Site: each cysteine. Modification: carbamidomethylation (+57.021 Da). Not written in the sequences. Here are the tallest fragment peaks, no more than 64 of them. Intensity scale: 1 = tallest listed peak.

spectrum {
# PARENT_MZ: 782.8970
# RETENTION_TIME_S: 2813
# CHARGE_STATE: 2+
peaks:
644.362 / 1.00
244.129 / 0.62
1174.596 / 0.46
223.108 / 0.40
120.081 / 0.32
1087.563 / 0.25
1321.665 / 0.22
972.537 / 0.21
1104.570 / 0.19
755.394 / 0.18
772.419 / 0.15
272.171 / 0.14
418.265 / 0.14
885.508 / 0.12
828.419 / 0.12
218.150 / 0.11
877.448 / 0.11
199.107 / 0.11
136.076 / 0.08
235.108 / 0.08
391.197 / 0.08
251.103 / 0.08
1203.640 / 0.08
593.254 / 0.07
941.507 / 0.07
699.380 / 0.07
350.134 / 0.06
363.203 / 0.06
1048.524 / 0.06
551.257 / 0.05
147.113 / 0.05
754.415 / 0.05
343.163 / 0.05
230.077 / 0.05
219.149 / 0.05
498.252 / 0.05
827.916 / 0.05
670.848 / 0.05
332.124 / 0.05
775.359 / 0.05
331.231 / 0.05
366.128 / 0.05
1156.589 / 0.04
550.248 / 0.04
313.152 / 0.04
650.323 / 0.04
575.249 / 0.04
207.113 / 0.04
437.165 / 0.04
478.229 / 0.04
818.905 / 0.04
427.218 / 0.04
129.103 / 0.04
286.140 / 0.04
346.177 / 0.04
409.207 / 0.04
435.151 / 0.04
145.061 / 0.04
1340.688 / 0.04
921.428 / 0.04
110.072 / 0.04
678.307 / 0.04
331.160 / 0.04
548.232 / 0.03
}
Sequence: SGVFSDSLQPESLAK [firm, 99%]
Formula: C68H109N17O25; Calculated monoisotopic mass: 1563.7781 Da; Precursor error: +0.9 ppm; Explained intensity: 67%; Bonds covered: 12 of 14; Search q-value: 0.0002; Protein match: Titin (PSYICH_LOCUS13344, A0A9P0D1M7); Species: Psylliodes chrysocephalus; Residues whose order the peaks leave open: S1-G2, P10-E11
Fragment ions: immonium F 120.08; y1-H2O 129.10; b2 145.06; y1 147.11; int. FS-CO 207.11; y2 218.15; int. FS 235.11; b3 244.13; y3 331.23; int. FSD-H2O 332.12; int. FSD 350.13; a4 363.20; b4 391.20; y4 418.27; int. PESL 427.22; int. FSDS 437.17; b5 478.23; int. PESLA 498.25; b6-H2O 575.25; b6 593.25; y6 644.36; y7-H2O 754.42; y7-NH3 755.39; y7 772.42; b8-H2O 775.36; y8 885.51; b9 921.43; y9 972.54; y10 1087.56; y11-H2O 1156.59; y11 1174.60; y12 1321.67

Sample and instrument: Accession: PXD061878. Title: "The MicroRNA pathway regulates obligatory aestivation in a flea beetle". Organism: Psylliodes chrysocephalus. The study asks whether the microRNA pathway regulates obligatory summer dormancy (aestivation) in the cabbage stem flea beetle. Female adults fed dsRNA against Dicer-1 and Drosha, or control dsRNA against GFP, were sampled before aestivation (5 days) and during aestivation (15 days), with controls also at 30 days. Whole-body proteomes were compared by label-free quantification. Experimental condition: material: whole body, adult females (pool of 4). The sample was digested using trypsin. Instrument: Q Exactive, HCD.